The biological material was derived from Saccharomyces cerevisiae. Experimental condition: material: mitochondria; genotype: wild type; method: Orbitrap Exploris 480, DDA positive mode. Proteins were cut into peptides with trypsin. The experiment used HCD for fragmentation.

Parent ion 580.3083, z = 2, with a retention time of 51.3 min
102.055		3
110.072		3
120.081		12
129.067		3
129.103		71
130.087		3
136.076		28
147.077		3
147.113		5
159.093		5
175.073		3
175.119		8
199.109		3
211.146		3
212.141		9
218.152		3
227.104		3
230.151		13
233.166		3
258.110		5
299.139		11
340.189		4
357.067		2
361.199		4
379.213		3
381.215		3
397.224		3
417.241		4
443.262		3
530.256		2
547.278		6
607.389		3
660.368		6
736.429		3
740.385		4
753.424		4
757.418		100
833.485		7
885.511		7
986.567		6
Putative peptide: YYPELLYAK
Estimated confidence: very high
PTMs: none
Chemical formula: C58H82N10O15
Backbone bonds with an ion: 6 of 8
From protein: Phosphatidylinositol transfer protein SFH5 (SFH5, P47008)
Species: Saccharomyces cerevisiae
Observed mass: 1158.602 Da
Order not shown by the fragments: none
Matched peaks:
mz,ion
102.06,E immonium
129.10,y1-18
130.09,y1-17
136.08,Y immonium
147.11,y1
218.15,y2
299.14,a2
381.22,y3
417.24,y7^2+
607.39,y5
736.43,y6
833.49,y7